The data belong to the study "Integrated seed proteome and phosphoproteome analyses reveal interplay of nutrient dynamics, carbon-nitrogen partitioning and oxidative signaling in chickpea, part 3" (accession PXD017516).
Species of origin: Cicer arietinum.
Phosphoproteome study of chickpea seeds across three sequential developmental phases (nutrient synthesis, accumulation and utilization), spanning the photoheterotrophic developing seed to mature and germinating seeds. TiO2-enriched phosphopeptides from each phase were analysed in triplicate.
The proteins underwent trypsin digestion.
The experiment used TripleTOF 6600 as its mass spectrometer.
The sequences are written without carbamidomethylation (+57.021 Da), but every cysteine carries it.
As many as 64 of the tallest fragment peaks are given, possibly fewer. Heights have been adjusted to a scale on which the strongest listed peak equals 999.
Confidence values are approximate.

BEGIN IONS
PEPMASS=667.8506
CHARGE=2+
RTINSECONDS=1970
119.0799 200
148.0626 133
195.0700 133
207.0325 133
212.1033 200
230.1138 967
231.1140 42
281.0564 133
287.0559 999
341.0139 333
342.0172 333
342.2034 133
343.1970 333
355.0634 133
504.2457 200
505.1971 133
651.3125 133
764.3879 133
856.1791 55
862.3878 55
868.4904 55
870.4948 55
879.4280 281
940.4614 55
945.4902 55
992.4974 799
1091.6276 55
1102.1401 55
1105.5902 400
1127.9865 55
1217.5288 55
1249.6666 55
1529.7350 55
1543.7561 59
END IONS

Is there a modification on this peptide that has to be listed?
None to report.

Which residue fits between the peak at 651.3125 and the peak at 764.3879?
The residue matching the gap of 113.0754 is leucine or isoleucine (L/I), residue mass 113.0841.

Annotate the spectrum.
- 212.1033: b2-H2O
- 230.1138: b2
- 342.2034: int(IID)
- 343.1970: b3
- 504.2457: y4
- 651.3125: y5
- 764.3879: y6
- 862.3878: y7-NH3
- 879.4280: y7
- 945.4902: b8
- 992.4974: y8
- 1105.5902: y9

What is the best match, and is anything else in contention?
- TQIIDLFNQDK: 0.99